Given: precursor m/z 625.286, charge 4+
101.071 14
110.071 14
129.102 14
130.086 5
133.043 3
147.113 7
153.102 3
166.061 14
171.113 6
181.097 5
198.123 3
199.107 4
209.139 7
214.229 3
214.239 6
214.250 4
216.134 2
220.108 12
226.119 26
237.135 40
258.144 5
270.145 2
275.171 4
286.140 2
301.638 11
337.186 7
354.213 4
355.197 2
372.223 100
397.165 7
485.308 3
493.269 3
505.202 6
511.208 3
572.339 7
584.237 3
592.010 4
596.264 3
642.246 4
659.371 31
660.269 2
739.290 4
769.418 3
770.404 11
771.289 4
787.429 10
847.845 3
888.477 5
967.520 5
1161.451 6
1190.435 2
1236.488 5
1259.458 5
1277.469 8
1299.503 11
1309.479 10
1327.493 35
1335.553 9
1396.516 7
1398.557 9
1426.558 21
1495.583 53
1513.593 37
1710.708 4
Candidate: VHC(cam)NMETGHTC(cam)VSPTQSSIPQK
Probability: 0.99
Modified residues: carbamidomethylation on C3 and carbamidomethylation on C11
Molecular formula: C101H164N32O36S3
Theoretical neutral mass: 2497.1148 Da
Share of listed intensity explained: 80%
Backbone bonds with an ion: 17 of 21
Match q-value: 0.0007
From protein: Collagen alpha-1(II) chain (col1a1.L, A0A1L8ESC0)
Position in protein: 1274-1295
Neutral mass: 2497.115 Da
Annotation: immonium Q 101.071; immonium H 110.071; y1-H2O 129.102; y1-NH3 130.086; immonium C(cam) 133.043; y1 147.113; internal-PT-CO 171.113; internal-PT-H2O 181.097; internal-PQ-CO 198.123; internal-PT 199.107; a2 209.139; internal-PQ 226.119; b2 237.135; y2-NH3 258.144; y2 275.171; internal-SPT 286.140; y3-H2O 354.213; y3-NH3 355.197; y3 372.223; b3 397.165; y4 485.308; y9^2 493.269; b13^3 505.202; b4 511.208; y5 572.339; b10^2 584.237; b5 642.246; y6 659.371; y7-H2O 769.418; y7-NH3 770.404; b6 771.289; y7 787.429; b15-NH3^2 847.845; y8 888.477; y9-H2O 967.520; a11 1299.503; b11-H2O 1309.479; b11 1327.493; b12 1426.558; b13-H2O 1495.583; b13 1513.593

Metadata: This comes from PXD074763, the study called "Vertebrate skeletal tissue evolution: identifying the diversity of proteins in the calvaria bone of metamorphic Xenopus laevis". Sample organism: Xenopus laevis. Sample conditions: material: calvaria bone (frontoparietal); time: stage NF60 (metamorphic tadpole). Proteins were digested with trypsin. The instrument was Q Exactive HF-X. The peak lists were processed by MaxQuant, which moves fragments of known charge to their 1+ m/z.